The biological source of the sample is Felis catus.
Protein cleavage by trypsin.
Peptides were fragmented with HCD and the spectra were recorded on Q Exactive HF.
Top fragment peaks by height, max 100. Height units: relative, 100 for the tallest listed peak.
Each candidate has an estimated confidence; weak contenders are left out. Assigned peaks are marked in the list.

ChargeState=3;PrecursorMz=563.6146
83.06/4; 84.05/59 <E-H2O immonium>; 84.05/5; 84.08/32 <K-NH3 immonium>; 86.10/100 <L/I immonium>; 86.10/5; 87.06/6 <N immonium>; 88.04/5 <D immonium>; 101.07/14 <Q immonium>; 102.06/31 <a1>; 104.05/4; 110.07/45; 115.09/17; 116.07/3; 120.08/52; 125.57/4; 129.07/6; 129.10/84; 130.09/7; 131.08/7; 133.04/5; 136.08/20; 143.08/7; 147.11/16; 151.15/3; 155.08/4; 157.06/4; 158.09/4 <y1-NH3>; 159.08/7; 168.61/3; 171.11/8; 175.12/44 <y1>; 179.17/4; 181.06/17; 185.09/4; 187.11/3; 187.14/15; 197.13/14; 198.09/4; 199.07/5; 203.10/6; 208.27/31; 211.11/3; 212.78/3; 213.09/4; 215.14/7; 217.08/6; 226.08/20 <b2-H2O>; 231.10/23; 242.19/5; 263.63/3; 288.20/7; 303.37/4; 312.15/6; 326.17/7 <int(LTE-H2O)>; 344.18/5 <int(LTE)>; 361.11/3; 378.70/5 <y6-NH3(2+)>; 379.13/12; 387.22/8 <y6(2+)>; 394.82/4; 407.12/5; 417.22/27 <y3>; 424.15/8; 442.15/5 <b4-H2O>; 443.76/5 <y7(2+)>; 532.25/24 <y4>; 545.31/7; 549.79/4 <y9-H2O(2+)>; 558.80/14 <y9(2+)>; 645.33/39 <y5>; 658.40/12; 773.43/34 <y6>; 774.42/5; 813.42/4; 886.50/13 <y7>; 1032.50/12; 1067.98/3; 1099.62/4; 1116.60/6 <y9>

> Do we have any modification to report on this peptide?
The answer is no.

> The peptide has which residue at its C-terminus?
Arginine, i.e. R.

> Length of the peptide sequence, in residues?
14 residues long.

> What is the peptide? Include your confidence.
ENDTLTEIKIDNQR (very strong, 99%)

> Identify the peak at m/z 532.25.
The peak at m/z 532.25 belongs to y4, i.e. the last 4 residues (DNQR), charge 1+.